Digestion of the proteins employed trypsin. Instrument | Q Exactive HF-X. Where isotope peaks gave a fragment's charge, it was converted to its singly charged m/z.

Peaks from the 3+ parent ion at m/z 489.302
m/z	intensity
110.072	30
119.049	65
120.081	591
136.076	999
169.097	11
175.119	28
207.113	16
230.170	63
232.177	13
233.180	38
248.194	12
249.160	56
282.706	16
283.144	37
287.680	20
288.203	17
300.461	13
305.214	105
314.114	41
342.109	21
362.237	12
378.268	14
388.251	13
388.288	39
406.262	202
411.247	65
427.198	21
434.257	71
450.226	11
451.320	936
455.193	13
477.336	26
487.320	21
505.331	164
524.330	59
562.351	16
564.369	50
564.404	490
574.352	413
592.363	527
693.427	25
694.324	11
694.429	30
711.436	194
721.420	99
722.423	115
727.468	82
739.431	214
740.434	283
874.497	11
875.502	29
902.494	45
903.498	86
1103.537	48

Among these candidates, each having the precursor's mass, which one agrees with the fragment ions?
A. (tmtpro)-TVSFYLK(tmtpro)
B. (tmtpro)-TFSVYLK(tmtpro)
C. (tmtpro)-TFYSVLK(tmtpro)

A fits best. Match counts for b and y ions: 9 for A, 7 for B and 5 for C.

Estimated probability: 99%
Peak assignments:
m/z 120.081: imm. F
m/z 136.076: imm. Y
m/z 282.706: y2²⁺
m/z 305.214: tag ion
m/z 378.268: a1
m/z 406.262: b1
m/z 451.320: y1
m/z 477.336: a2
m/z 487.320: b2-H2O
m/z 505.331: b2
m/z 564.369: a3
m/z 564.404: y2
m/z 574.352: b3-H2O
m/z 592.363: b3
m/z 711.436: a4
m/z 721.420: b4-H2O
m/z 727.468: y3
m/z 739.431: b4
m/z 874.497: a5
m/z 902.494: b5